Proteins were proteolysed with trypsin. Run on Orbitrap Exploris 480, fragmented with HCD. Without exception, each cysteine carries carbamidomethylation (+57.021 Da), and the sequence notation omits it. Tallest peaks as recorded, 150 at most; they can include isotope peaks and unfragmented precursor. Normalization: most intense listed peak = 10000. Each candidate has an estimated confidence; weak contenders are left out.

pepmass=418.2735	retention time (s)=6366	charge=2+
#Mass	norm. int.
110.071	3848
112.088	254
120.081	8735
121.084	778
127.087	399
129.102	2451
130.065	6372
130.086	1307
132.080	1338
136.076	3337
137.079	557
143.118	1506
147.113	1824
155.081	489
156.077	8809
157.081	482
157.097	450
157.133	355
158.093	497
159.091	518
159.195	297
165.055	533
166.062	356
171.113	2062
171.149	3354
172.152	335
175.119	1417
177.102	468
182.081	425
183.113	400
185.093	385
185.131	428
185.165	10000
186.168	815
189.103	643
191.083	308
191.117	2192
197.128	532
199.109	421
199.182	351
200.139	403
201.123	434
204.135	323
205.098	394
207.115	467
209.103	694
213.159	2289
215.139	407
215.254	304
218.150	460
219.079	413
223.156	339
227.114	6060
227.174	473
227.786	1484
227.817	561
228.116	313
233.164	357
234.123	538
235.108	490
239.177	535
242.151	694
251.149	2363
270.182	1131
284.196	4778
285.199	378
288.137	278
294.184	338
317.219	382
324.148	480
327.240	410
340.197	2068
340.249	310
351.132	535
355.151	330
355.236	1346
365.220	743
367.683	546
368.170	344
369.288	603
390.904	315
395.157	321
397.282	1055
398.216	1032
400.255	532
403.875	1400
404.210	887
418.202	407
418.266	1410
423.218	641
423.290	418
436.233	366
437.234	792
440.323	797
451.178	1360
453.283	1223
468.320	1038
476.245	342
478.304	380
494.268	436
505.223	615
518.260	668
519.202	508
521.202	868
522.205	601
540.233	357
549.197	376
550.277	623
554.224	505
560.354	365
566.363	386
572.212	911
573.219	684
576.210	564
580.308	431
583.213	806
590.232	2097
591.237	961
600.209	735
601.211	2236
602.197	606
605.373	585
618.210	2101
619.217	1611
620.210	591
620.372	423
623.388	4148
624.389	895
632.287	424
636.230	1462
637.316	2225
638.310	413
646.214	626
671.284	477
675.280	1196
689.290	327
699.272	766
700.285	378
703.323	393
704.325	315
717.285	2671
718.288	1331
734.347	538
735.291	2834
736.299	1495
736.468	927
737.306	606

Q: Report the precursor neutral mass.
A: First m/z − 1.00728, then × 2: 834.532 Da.

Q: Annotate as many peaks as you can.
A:
y1+ 156.077
y2+ 227.114
y3+ 340.197
y4+ 453.283
y5+ 566.363
y6+ 623.388
y7+ 736.468
b2+ 213.159
b3+ 270.182
y2-H2O+ 209.103
a2+ 185.165
internal LGL 284.196
internal LGLL 397.282
H immonium 110.071
y1+ isotope 157.081
a2+ isotope 186.168
internal LGL isotope 285.199
y6+ isotope 624.389

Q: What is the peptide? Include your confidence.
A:
1. VLGLLLAH, 0.99

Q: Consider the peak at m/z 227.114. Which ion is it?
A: m/z 227.114 is labelled y2+, which refers to the last 2 residues (AH), charge 1+.

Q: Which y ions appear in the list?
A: y1, y2, y3, y4, y5, y6 and y7.

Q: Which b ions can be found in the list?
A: b2 and b3.

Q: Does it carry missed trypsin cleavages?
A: There are none.